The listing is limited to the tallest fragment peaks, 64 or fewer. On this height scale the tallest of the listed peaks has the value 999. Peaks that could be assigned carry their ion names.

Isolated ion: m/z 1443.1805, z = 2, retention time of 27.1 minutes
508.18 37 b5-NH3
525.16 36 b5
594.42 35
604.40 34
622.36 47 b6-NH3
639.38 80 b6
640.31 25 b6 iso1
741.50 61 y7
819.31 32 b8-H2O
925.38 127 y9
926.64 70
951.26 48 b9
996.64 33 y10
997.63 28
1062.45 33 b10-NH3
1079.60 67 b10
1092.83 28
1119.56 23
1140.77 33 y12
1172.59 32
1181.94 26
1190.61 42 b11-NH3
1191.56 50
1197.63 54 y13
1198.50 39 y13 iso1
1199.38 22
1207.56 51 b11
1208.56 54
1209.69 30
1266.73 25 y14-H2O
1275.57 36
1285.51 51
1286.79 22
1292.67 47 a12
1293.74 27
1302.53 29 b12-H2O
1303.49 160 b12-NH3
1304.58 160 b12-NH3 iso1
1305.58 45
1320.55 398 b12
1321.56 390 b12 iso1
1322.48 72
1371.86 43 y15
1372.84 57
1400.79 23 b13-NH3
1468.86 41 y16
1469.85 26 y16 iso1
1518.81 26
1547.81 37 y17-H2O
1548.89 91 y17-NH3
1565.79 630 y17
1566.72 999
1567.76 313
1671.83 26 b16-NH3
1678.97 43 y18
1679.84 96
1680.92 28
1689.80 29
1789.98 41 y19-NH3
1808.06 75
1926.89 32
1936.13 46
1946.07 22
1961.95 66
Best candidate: SNHADNPTNQQLPPSSGGSAPSPSPSPTR
Reliability: 0.99
Modifications: none; Elemental formula: C118H185N39O46; Calculated mass: 2884.3336 Da; Precursor mass error: +4.5 ppm; Intensity explained: 55%; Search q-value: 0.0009; Source protein: Alpha-N-acetylgalactosaminide alpha-2,6-sialyltransferase 2 (St6galnac2, C0J8I2); Location: 21-49; Organism: Mus musculus; Neutral mass: 2884.346 Da; Order not shown by the fragments: S1-D5, P7-N9, G18-S19, P21-S22, P23-R29

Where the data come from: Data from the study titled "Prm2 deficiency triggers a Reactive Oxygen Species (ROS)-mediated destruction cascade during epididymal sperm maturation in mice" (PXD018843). Organism: Mus musculus. Proteolysis: trypsin. The mass spectrometer used was LTQ Orbitrap Elite, with CID as the fragmentation method. MS2 resolution: low (0.5 m/z tolerance).